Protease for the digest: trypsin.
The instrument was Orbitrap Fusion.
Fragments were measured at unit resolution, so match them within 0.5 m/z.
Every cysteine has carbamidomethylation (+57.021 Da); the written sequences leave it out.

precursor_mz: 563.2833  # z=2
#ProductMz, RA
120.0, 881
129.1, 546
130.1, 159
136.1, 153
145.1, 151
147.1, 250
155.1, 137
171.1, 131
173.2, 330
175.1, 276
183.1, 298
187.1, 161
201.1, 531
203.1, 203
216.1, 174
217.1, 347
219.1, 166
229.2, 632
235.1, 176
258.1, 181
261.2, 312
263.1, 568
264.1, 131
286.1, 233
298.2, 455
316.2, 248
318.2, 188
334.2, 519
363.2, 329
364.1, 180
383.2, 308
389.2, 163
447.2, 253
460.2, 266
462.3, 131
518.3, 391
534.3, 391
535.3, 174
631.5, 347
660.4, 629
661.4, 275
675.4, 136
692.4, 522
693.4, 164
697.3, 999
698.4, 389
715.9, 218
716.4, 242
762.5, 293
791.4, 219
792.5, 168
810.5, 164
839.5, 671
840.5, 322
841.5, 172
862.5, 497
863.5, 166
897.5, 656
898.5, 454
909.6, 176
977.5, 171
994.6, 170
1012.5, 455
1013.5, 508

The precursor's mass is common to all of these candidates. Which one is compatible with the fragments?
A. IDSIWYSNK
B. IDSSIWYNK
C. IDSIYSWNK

Choice C, IDSIYSWNK. The matched b and y ions number 8 for A, 7 for B and 10 for C.

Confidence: 0.99
Peak assignments: 147.1 y1 | 261.2 y2 | 447.2 y3 | 534.3 y4 | 697.3 y5 | 810.5 y6 | 897.5 y7 | 1012.5 y8 | 229.2 b2 | 316.2 b3 | 129.1 y1-H2O | 298.2 b3-H2O | 201.1 a2 | 136.1 Y immonium | 535.3 y4 M+1 | 698.4 y5 M+1 | 898.5 y7 M+1